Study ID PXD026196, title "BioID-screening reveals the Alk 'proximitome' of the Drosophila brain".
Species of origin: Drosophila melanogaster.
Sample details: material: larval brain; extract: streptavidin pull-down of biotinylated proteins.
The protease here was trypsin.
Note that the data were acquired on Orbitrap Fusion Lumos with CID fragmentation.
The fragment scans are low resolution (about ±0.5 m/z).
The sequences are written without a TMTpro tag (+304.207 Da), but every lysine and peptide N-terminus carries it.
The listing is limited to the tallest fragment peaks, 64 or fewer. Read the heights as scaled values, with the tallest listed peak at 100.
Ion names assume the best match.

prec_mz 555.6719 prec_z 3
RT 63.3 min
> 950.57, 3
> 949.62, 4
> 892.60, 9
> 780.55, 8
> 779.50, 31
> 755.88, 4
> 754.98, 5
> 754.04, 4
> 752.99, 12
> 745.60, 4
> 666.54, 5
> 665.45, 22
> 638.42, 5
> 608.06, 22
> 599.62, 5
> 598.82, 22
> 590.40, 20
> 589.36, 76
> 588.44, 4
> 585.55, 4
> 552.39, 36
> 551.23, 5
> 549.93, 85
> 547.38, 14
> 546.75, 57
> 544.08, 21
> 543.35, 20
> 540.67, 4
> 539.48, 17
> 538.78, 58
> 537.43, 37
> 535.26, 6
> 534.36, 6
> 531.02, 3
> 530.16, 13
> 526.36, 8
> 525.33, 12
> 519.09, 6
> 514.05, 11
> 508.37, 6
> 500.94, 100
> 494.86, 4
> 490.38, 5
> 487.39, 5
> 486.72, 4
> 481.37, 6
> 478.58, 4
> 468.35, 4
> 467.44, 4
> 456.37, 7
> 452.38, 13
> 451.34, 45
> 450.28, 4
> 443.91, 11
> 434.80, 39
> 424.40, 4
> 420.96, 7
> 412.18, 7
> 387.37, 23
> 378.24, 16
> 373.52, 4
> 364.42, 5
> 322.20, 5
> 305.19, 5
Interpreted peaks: 451.34 [y1]; 552.39 [y2]; 665.45 [y3]; 779.50 [y4]; 892.60 [y5]; 490.38 [y6++]; 538.78 [y7++]; 589.36 [b2]; 387.37 [b4++]; 443.91 [b5++]; 500.94 [b6++]; 608.06 [b8++]; 534.36 [y2-H2O]; 378.24 [b4-H2O++]; 434.80 [b5-H2O++]; 424.40 [a1]; 549.93 [prec-H2O+++]; 590.40 [b2 iso1]; 666.54 [y3 iso1]; 780.55 [y4 iso1]
Top candidate: FHPSLNLTK (prob. 99%)
PTMs: only the fixed ones; Chemical formula: C65[13C]14H127N15[15N]4O19; Theoretical neutral mass: 1663.9907 Da; Error: +1.9 ppm; Bond coverage: 7 of 8; Source protein: LD11307p (Dmel\CG8545, A1Z909); Protein positions: 610-618; Taxon: Drosophila melanogaster; Stretches of unproven order: F1-H2